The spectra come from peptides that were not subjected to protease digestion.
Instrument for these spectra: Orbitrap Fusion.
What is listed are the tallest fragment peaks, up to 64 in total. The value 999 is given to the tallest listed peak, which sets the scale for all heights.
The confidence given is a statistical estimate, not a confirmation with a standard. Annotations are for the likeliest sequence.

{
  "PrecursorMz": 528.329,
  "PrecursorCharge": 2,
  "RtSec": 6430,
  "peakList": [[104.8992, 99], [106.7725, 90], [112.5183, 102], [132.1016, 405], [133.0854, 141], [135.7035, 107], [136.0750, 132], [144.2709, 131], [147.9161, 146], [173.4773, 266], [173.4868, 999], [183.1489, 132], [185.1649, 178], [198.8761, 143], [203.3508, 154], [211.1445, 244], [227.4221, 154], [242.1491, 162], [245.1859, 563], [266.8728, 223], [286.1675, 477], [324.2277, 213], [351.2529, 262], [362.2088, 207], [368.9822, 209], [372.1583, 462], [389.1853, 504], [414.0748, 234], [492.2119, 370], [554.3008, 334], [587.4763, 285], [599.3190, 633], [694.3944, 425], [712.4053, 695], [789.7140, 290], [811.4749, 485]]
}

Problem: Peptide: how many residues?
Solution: It has 9 residues.

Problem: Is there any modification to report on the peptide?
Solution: Yes. Present: oxidation on M3.

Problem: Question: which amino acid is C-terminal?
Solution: Leucine or isoleucine, L/I.

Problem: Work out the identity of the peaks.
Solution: y_1 at 132.1016; y_2 at 245.1859; b_2 at 242.1491; b_3 at 389.1853; b_5 at 599.3190; b_6 at 712.4053; b_7 at 811.4749; b_3-NH3 at 372.1583; b_6-H2O at 694.3944; internal PI-CO at 183.1489; internal PI at 211.1445; internal PII at 324.2277

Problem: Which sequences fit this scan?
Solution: QLM[Oxidation]PIIVLI
ID confidence: confident

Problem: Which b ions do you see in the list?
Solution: b2, b3, b5, b6 and b7.

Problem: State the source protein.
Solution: DnaJ homolog subfamily B member 14 (DNAJB14, Q8TBM8), residues 252 to 260.

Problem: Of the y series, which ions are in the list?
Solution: y1 and y2.